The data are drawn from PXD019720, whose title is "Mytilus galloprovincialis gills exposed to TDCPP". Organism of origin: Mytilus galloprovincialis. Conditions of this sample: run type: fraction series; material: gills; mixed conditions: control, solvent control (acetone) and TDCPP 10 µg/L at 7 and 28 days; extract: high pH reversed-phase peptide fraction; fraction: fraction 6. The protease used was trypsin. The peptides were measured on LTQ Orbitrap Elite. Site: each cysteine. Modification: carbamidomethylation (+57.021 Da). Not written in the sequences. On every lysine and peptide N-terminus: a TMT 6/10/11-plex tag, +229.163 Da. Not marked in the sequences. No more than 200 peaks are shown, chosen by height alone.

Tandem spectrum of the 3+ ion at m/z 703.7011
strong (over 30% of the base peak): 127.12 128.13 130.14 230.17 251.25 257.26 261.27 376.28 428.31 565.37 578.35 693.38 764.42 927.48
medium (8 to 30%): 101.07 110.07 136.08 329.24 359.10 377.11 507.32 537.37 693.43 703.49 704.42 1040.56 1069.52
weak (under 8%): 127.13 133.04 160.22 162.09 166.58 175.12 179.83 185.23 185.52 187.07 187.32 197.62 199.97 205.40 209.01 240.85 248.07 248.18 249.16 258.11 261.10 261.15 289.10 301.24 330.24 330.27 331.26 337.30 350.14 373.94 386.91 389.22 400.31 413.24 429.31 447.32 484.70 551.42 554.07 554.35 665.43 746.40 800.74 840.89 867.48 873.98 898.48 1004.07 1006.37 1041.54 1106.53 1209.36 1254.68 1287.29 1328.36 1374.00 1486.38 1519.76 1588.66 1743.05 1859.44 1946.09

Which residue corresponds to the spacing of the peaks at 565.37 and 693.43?
The gap equals 128.06 and corresponds to glutamine (Q), which has a residue mass of 128.06.

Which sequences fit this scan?
#1 VVHQCSELYADAMK, probability 0.99

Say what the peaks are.
ion	m/z
b(3)	565.37
cleaved tag	230.17
y(5)	764.42
reporter	128.13
reporter	127.12
b(2)	428.31
y(3)	578.35
y(1)	376.28
y(6)	927.48
reporter	130.14
y(4)	693.38
y(2)	507.32
b(1)	329.24
Imm-Y	136.08
Imm-H	110.07
b(4)	693.43
a(3)	537.37
Imm-Q	101.07
b(7)	1069.52
y(7)	1040.56
int. CSE-H2O	359.10
int. CSE	377.11
reporter	127.13
a(7)	1041.54
a(2)	400.31
a(4)	665.43
a(1)	301.24
y(5)-H2O	746.40
Imm-C(cam)	133.04
int. AD	187.07
int. CS	248.07
int. QC	289.10
int. QC-CO	261.10
int. YAD	350.14
int. ADA	258.11
b(1) isotope	330.24
b(2) isotope	429.31

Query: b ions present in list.
b1, b2, b3, b4 and b7.